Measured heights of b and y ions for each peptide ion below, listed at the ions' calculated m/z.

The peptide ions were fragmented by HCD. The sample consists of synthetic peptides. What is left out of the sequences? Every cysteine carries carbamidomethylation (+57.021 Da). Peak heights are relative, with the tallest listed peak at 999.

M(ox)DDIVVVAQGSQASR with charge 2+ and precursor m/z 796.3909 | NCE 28
```
• 1002.533; 999 (y10+)
• 903.464; 929 (y9+)
• 804.396; 878 (y8+)
• 1101.601; 656 (y11+)
• 378.097; 564 (b3+)
• 491.181; 494 (b4+)
• 590.249; 422 (b5+)
• 733.359; 338 (y7+)
• 605.300; 328 (y6+)
• 689.317; 309 (b6+)
• 263.070; 200 (b2+)
• 788.386; 135 (b7+)
• 1214.685; 105 (y12+)
• 548.279; 62 (y5+)
• 333.188; 56 (y3+)
• 859.423; 51 (b8+)
• 262.151; 41 (y2+)
• 461.247; 40 (y4+)
• 175.119; 38 (y1+)
• 1329.712; 34 (y13+)
• 987.482; 33 (b9+)
```

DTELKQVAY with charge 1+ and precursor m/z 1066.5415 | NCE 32
```
• 346.124; 999 (b3+)
• 715.362; 620 (b6+)
• 459.209; 391 (b4+)
• 814.430; 318 (b7+)
• 608.340; 212 (y5+)
• 217.082; 167 (b2+)
```

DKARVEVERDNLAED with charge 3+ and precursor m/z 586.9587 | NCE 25
```
• 748.894; 999 (b13++)
• 813.416; 482 (b14++)
• 713.376; 337 (b12++)
• 134.045; 219 (y1+)
• 263.087; 137 (y2+)
• 758.374; 76 (y13++)
• 699.378; 57 (b6+)
• 656.834; 56 (b11++)
• 334.124; 39 (y3+)
• 599.812; 27 (b10++)
• 350.193; 13 (b6++)
• 542.299; 11 (b9++)
• 399.727; 10 (b7++)
• 244.129; 8 (b2+)
• 464.248; 5 (b8++)
• 822.421; 5 (y14++)
• 722.855; 4 (y12++)
• 447.209; 4 (y4+)
• 832.380; 4 (y7+)
• 561.251; 3 (y5+)
• 1060.491; 3 (y9+)
• 961.422; 3 (y8+)
• 236.137; 3 (b4++)
```

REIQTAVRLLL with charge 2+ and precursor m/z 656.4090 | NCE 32
```
• 477.778; 999 (b8++)
• 590.862; 847 (b10++)
• 699.378; 554 (b6+)
• 1026.667; 381 (y9+)
• 1155.710; 373 (y10+)
• 798.447; 313 (b7+)
• 534.320; 296 (b9++)
• 913.583; 267 (y8+)
• 245.186; 245 (y2+)
• 628.341; 240 (b5+)
• 399.727; 217 (b7++)
• 785.524; 208 (y7+)
• 286.151; 170 (b2+)
• 527.294; 169 (b4+)
• 684.477; 159 (y6+)
• 350.193; 120 (b6++)
• 132.102; 117 (y1+)
• 613.440; 76 (y5+)
• 399.235; 70 (b3+)
• 514.371; 67 (y4+)
```

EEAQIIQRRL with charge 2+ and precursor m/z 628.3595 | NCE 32
```
• 499.317; 999 (y8++)
• 562.812; 833 (b9++)
• 563.838; 533 (y9++)
• 259.092; 297 (b2+)
• 458.188; 145 (b4+)
```

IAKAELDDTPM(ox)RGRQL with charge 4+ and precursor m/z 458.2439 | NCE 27
```
• 572.961; 999 (y15+++)
• 759.372; 441 (y13++)
• 602.791; 368 (y10++)
• 487.764; 318 (y8++)
• 545.277; 304 (y9++)
• 437.240; 287 (y7++)
• 549.282; 259 (y14+++)
• 513.303; 155 (b5+)
• 566.958; 120 (b15+++)
• 659.333; 105 (y11++)
• 723.854; 98 (y12++)
• 185.128; 55 (b2+)
• 132.102; 49 (y1+)
• 428.724; 39 (b8++)
• 371.211; 32 (b7++)
• 856.441; 23 (b8+)
• 313.697; 19 (b6++)
• 291.829; 18 (y7+++)
• 257.155; 15 (b5++)
• 626.387; 14 (b6+)
• 439.891; 13 (y11+++)
• 479.248; 11 (b9++)
• 473.283; 10 (y4+)
• 384.261; 7 (b4+)
• 957.489; 7 (b9+)
• 388.713; 6 (y6++)
```

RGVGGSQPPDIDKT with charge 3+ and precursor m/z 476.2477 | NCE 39
```
• 514.273; 999 (b6+)
• 427.241; 986 (b5+)
• 642.332; 793 (b7+)
• 785.404; 516 (y7+)
• 688.351; 446 (y6+)
• 370.220; 405 (b4+)
• 248.160; 252 (y2+)
• 313.198; 246 (b3+)
• 393.206; 240 (y7++)
• 363.187; 213 (y3+)
• 120.066; 166 (y1+)
• 476.271; 154 (y4+)
• 344.679; 145 (y6++)
• 591.298; 134 (y5+)
• 257.640; 67 (b6++)
• 214.130; 62 (b2+)
• 607.307; 59 (y12++)
• 185.614; 22 (b4++)
• 951.464; 12 (b10+)
```

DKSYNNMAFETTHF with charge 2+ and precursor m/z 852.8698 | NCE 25
```
• 852.389; 999 (y7+)
• 770.330; 523 (b13++)
• 303.145; 368 (y2+)
• 1461.610; 322 (y12+)
• 244.129; 286 (b2+)
• 781.352; 259 (y6+)
• 1211.515; 240 (y10+)
• 795.356; 239 (y13++)
• 634.283; 204 (y5+)
• 505.241; 178 (y4+)
• 983.429; 167 (y8+)
• 1097.472; 161 (y9+)
• 1402.594; 152 (b12+)
• 1374.578; 151 (y11+)
• 331.161; 130 (b3+)
• 404.193; 110 (y3+)
• 494.225; 97 (b4+)
• 1071.456; 94 (b9+)
• 924.388; 91 (b8+)
• 1200.499; 83 (b10+)
• 722.310; 83 (b6+)
• 1301.547; 71 (b11+)
• 608.267; 68 (b5+)
```

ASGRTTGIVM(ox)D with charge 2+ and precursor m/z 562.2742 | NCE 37
```
• 744.400; 999 (b8+)
• 281.080; 769 (y2+)
• 843.468; 634 (b9+)
• 631.316; 312 (b7+)
• 380.149; 140 (y3+)
• 372.199; 53 (b4+)
• 134.045; 47 (y1+)
• 372.704; 42 (b8++)
• 159.076; 38 (b2+)
• 574.294; 35 (b6+)
• 473.247; 31 (b5+)
• 965.472; 22 (y9+)
• 422.238; 14 (b9++)
```

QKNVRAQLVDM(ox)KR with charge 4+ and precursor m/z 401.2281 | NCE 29
```
• 225.628; 999 (y3++)
• 565.276; 262 (y4+)
• 175.119; 131 (y1+)
• 449.250; 122 (y11+++)
• 303.214; 115 (y2+)
• 450.249; 73 (y3+)
• 349.209; 70 (b6++)
• 413.238; 62 (b7++)
• 453.247; 48 (y7++)
• 411.236; 47 (y10+++)
• 491.949; 45 (y12+++)
• 469.780; 43 (b8++)
• 283.142; 43 (y4++)
• 664.345; 40 (y5+)
• 378.213; 33 (y9+++)
• 332.676; 31 (y5++)
• 576.828; 27 (b10++)
• 222.120; 26 (y5+++)
• 470.272; 22 (b4+)
• 389.218; 20 (y6++)
• 673.372; 18 (y11++)
• 488.766; 13 (y8++)
• 566.816; 13 (y9++)
• 476.598; 11 (b12+++)
• 152.111; 11 (y2++)
• 616.351; 9 (y10++)
• 825.469; 7 (b7+)
• 697.410; 5 (b6+)
• 257.161; 5 (b2+)
• 777.429; 5 (y6+)
• 938.553; 3 (b8+)
```